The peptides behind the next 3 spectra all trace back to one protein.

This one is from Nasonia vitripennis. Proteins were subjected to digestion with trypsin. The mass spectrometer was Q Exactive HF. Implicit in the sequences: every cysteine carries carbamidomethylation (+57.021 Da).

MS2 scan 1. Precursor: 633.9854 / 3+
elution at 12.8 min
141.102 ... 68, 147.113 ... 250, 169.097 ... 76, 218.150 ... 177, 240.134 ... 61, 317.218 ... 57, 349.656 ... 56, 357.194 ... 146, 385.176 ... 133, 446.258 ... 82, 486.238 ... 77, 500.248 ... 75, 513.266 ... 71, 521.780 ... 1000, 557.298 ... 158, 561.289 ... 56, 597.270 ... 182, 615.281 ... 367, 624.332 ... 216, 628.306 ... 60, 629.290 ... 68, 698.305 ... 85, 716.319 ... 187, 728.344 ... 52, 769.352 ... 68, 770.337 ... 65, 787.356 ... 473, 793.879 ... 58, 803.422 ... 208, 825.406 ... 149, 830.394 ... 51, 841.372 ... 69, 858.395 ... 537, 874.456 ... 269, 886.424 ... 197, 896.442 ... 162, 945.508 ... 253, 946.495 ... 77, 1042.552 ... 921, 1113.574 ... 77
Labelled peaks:
147.11 → y1 +K
218.15 → y2 +A
317.22 → y3 +V
446.26 → y4 +E
561.29 → y5 +D
803.42 → y7 +NK
874.46 → y8 +A
945.51 → y9 +A
1042.55 → y10 +P
521.78 → y10^2
1113.57 → y11 +A
557.30 → y11^2
793.88 → y16^2
886.42 → y18^2 +NA
500.25 → b5
629.29 → b6 +E
716.32 → b7 +S
787.36 → b8 +A
858.40 → b9 +A
513.27 → y10-NH3^2
698.31 → b7-H2O
349.66 → b7-H2O^2
769.35 → b8-H2O
770.34 → b8-NH3
385.18 → b8-H2O^2
841.37 → b9-NH3
830.39 → a9
628.31 → precursor-NH3^3
141.10 → int(AP-CO)
169.10 → int(AP)
240.13 → int(AAP)
Assignment: KNAADESAAPAANKDEVAK (confident)

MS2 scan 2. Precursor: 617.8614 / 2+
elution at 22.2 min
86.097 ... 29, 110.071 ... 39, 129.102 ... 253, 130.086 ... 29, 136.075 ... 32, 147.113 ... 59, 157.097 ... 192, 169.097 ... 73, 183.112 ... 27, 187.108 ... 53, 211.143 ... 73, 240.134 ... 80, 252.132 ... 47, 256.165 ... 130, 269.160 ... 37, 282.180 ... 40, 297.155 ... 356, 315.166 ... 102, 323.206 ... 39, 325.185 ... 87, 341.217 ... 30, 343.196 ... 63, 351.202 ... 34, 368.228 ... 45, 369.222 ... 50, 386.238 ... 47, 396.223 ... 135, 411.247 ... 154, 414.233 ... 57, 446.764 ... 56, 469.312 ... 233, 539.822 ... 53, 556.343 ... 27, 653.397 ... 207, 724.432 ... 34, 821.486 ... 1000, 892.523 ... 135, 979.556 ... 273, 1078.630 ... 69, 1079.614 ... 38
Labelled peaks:
147.11 → y1 +K
469.31 → y4 +PPK
556.34 → y5 +S
653.40 → y6 +P
724.43 → y7 +A
821.49 → y8 +P
411.25 → y8^2
892.52 → y9 +A
446.76 → y9^2
979.56 → y10 +S
1078.63 → y11 +V
157.10 → b2 +GV
256.17 → b3 +V
343.20 → b4 +S
414.23 → b5 +A
130.09 → y1-NH3
325.19 → b4-H2O
396.22 → b5-H2O
129.10 → a2
386.24 → a5
169.10 → int(AP)
187.11 → int(VS)
240.13 → int(APA)
323.21 → int(PPK)
Assignment: GVVSAPAPSPPKK (confident)

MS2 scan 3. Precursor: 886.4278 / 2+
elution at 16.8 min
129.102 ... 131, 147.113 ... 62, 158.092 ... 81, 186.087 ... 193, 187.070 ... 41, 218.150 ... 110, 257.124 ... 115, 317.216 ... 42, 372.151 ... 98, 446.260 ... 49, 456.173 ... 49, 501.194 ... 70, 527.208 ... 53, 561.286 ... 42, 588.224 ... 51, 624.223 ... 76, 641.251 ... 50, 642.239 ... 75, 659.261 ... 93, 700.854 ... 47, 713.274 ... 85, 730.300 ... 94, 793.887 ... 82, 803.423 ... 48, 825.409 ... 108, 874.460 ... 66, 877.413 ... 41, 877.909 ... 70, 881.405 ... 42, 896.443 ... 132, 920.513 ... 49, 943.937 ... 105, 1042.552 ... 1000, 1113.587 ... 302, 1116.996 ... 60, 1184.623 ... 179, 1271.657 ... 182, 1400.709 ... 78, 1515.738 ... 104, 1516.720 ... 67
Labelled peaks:
147.11 → y1 +K
218.15 → y2 +A
317.22 → y3 +V
446.26 → y4 +E
561.29 → y5 +D
803.42 → y7 +NK
874.46 → y8 +A
1042.55 → y10 +PA
1113.59 → y11 +A
1184.62 → y12 +A
1271.66 → y13 +S
1400.71 → y14 +E
700.85 → y14^2
1515.74 → y15 +D
793.89 → y16^2 +A
186.09 → b2 +NA
257.12 → b3 +A
372.15 → b4 +D
501.19 → b5 +E
588.22 → b6 +S
659.26 → b7 +A
730.30 → b8 +A
129.10 → y1-H2O
641.25 → b7-H2O
642.24 → b7-NH3
713.27 → b8-NH3
158.09 → a2
877.41 → precursor-H2O^2
877.91 → precursor-NH3^2
187.07 → int(AD)
Assignment: NAADESAAPAANKDEVAK (confident)

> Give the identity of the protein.
Uncharacterized protein (100116625, A0A7M7G319).

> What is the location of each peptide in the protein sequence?
GVVSAPAPSPPKK (74-86), KNAADESAAPAANKDEVAK (189-207), NAADESAAPAANKDEVAK (190-207).

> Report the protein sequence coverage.
covered=32; length=247 residues; coverage=13%